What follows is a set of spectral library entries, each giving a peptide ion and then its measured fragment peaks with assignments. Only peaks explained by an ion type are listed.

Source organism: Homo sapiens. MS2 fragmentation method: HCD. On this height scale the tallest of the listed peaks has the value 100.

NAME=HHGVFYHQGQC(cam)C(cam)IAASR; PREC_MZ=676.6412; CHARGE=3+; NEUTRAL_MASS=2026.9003
[175.1194] 51 "y1"
[247.1302] 16 "a2"
[275.1252] 80 "b2"
[333.1862] 16 "y3"
[404.2233] 21 "y4"
[503.7339] 15 "b8^2+"
[517.3098] 17 "y5"
[566.7526] 8 "y10-H2O^2+"
[578.2836] 8 "b5"
[630.9526] 34 "y16^3+"
[631.2928] 50 "y16^3+ isotope"
[644.2869] 38 "y11^2+"
[713.3508] 15 "a6"
[741.3487] 45 "b6"
[837.3734] 46 "y7"
[848.8755] 15 "y14^2+"
[868.8908] 16 "y15-NH3^2+"
[869.3875] 22 "y15-NH3^2+ isotope"
[875.3591] 14 "b15-NH3^2+"
[877.4007] 67 "y15^2+"
[877.8990] 84 "y15^2+ isotope"
[945.9283] 29 "y16^2+"
[946.4264] 49 "y16^2+ isotope"
[965.4262] 8 "y8"
[1022.4501] 100 "y9"
[1133.4674] 15 "y10-NH3"
[1150.5159] 53 "y10"
[1287.5718] 18 "y11"
Assignment confidence: near certain

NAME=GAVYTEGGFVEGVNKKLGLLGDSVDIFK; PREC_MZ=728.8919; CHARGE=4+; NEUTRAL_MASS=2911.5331
[203.1030] 29 "int(TE-CO)"
[228.1346] 99 "b3"
[231.0981] 26 "int(TE)"
[235.1444] 51 "int(VY-CO)"
[237.1237] 38 "int(YT-CO)"
[247.1082] 22 "int(YT-H2O)"
[262.1193] 12 "int(GGF)"
[263.1404] 17 "int(VY)"
[265.1186] 32 "int(YT)"
[294.1817] 37 "y2"
[407.2670] 22 "y3"
[522.2949] 13 "y4"
[702.9105] 11 "y13^2+"
[708.3942] 28 "y6"
[764.7612] 56 "y22^3+"
[807.7767] 48 "y23^3+"
[823.4280] 17 "y7"
[823.9778] 15 "y15^2+"
[841.4568] 100 "y24^3+"
[880.4426] 98 "y8"
[895.8115] 64 "y25^3+"
[902.0237] 65 "y17^2+"
[957.5356] 15 "y18-H2O^2+"
[966.5445] 70 "y18^2+"
[993.5270] 53 "y9"
[1016.0808] 51 "y19^2+"
[1089.6157] 20 "y20^2+"
[1106.6130] 8 "y10"
[1118.1271] 18 "y21^2+"
[1138.1283] 11 "y22-NH3^2+"
[1146.6365] 78 "y22^2+"
[1163.6345] 50 "y11"
[1211.1631] 40 "y23^2+"
[1261.6853] 17 "y24^2+"
[1276.7218] 27 "y12"
[1404.8137] 12 "y13"
Assignment confidence: near certain

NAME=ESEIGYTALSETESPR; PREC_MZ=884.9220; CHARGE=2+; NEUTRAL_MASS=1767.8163
[102.0560] 33 "a1"
[136.0762] 29 "imm Y"
[173.1289] 6 "int(LS-CO)"
[175.1200] 33 "y1"
[199.0729] 36 "b2-H2O"
[201.1233] 6 "int(LS)"
[217.0825] 10 "b2"
[243.1335] 8 "int(EI)"
[272.1717] 25 "y2"
[328.1152] 62 "b3-H2O"
[346.1262] 51 "b3"
[359.2049] 29 "y3"
[431.2172] 9 "int(LSET)"
[441.1995] 18 "b4-H2O"
[488.2471] 6 "y4"
[498.2216] 18 "b5-H2O"
[589.2961] 25 "y5"
[718.3361] 26 "y6"
[805.3691] 100 "y7"
[918.4489] 41 "y8"
[989.4924] 66 "y9"
[1090.5444] 78 "y10"
[1253.5923] 24 "y11"
[1310.6324] 74 "y12"
Assignment confidence: near certain